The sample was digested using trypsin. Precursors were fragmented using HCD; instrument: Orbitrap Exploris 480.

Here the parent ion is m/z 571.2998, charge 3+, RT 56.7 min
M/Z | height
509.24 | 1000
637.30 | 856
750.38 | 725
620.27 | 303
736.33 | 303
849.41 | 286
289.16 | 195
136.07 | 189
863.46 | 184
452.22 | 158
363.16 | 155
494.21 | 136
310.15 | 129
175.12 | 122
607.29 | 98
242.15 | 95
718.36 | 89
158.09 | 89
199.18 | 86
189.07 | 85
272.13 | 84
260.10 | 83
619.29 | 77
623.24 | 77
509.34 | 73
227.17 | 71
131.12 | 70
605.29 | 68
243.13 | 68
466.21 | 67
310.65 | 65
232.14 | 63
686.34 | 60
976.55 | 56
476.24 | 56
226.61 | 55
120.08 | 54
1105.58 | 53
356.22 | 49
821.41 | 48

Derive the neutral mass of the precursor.
Neutral mass: 1710.878 Da; formula: (m/z − 1.00728) × 3.

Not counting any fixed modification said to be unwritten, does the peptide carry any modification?
None to report.

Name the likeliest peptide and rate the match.
- MGAYAIELLLQGYGGR [99%]

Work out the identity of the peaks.
175.12 → y1
232.14 → y2
289.16 → y3
452.22 → y4
226.61 → y4(2+)
509.24 → y5
637.30 → y6
750.38 → y7
863.46 → y8
976.55 → y9
1105.58 → y10
189.07 → b2
260.10 → b3
494.21 → b5
607.29 → b6
736.33 → b7
849.41 → b8
158.09 → y1-NH3
272.13 → y3-NH3
620.27 → y6-NH3
466.21 → a5
199.18 → int. LL-CO
227.17 → int. LL
242.15 → int. LQ
243.13 → int. IE
356.22 → int. IEL
363.16 → int. GAYA
136.07 → Imm-Y